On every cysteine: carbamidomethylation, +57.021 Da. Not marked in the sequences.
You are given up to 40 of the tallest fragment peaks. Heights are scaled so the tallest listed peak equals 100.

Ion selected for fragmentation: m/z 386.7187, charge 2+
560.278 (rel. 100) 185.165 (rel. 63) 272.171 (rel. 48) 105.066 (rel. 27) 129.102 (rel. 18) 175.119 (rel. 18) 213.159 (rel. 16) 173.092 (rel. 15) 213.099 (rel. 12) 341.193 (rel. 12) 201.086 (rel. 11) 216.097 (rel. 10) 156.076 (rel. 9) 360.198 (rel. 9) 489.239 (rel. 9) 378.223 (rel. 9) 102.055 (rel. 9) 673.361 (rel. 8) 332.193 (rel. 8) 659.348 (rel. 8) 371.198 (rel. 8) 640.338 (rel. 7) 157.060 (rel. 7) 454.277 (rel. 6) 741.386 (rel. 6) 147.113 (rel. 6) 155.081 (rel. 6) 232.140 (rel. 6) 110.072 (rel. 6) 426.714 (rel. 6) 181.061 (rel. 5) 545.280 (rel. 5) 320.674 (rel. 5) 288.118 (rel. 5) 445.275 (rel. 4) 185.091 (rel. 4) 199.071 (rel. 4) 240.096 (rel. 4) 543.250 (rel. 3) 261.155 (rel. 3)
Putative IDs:
1. LVAEGQR | likely, 80%
2. VIANAER | long shot, 5%
More than one peptide fits the precursor and some of the fragments.
Observed mass: 771.423 Da
Labelled peaks (top candidate): 175.119 [y1], 360.198 [y3], 489.239 [y4], 560.278 [y5], 659.348 [y6], 213.159 [b2], 543.250 [y5-NH3], 185.165 [a2], 173.092 [AE-CO internal], 201.086 [AE internal], 102.055 [E immonium]

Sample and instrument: The sample under study is from Marchantia polymorpha. The sample: run type: fraction series; material: thallus with rhizoids; pooled conditions: Tak-1, Tak-2, Mpfer-1, Mpmri-1; extract: strong cation exchange fractionation; fraction: SCX fraction 5. Digest: trypsin. Measured on Q Exactive Plus (HCD).